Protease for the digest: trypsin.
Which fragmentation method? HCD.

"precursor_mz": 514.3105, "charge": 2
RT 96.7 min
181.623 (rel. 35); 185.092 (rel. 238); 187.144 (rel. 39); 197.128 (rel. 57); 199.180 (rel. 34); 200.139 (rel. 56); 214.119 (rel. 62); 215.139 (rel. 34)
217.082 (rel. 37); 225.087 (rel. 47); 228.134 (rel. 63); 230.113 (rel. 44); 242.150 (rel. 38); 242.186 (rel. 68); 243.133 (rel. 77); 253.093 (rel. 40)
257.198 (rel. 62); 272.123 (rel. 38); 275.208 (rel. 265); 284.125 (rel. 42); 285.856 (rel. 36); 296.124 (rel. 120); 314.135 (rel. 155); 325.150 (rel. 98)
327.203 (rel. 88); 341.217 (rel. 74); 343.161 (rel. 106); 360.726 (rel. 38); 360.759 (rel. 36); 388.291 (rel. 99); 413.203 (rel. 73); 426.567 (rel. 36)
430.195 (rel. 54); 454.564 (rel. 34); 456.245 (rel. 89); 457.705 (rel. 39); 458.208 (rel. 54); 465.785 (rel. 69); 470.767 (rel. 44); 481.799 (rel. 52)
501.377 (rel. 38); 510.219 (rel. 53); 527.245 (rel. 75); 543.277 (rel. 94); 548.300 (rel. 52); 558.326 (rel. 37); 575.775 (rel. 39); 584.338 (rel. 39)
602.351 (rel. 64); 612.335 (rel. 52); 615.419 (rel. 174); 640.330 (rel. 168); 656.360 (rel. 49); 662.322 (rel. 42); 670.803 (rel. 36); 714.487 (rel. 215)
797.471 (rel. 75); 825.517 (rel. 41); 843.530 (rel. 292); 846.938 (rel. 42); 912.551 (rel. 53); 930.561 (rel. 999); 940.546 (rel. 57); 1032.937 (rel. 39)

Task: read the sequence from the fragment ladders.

The neutral mass is 1026.606 Da for the 2+ precursor at m/z 514.3105.

y ions, from the C-terminus, starting at water plus a proton (19.018):
y2 275.208: +256.190 = perhaps K + K
y3 388.291: +113.083 = L/I
y4 501.377: +113.086 = L/I
y5 615.419: +114.042 = N
y6 714.487: +99.068 = V
y7 843.530: +129.043 = E
y8 930.561: +87.031 = S
Intact peptide (MH+) less the final y ion: 97.05 = P

b series (read from the N-terminus; start 1.007, a proton):
b2 185.092: +184.085 = tentatively P + S, order unknown
b3 314.135: +129.043 = E
b4 413.203: +99.068 = V
b5 527.245: +114.042 = N
b6 640.330: +113.085 = L/I
Step from the last b ion to MH+ less water: 369.27 = an open gap

So far the sequence reads PSEVNLL<gap 256.190>, with masses in place of the unread parts. L stands for leucine or isoleucine, which have the same mass.

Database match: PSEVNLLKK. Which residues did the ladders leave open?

256.190: KK, 256.190 by calculation
The peptide's calculated mass is 1026.607 Da.

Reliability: 0.99
Fragment annotation: 930.561 = y8; 843.530 = y7; 275.208 = y2; 185.092 = b2; 714.487 = y6; 615.419 = y5; 640.330 = b6; 314.135 = b3; 296.124 = b3-18; 343.161 = internal-EVN; 388.291 = y3; 325.150 = internal-EVN-18; 456.245 = internal-EVNL; 327.203 = internal-VNL; 527.245 = b5; 341.217 = internal-NLL; 413.203 = b4; 465.785 = y8^2+; 242.186 = internal-LK; 228.134 = internal-NL; 214.119 = internal-VN; 257.198 = y2-18; 200.139 = internal-NL-28; 430.195 = internal-SEVN; 912.551 = y8-18; 510.219 = b5-17; 612.335 = a6; 825.517 = y7-18; 501.377 = y4; 217.082 = internal-SE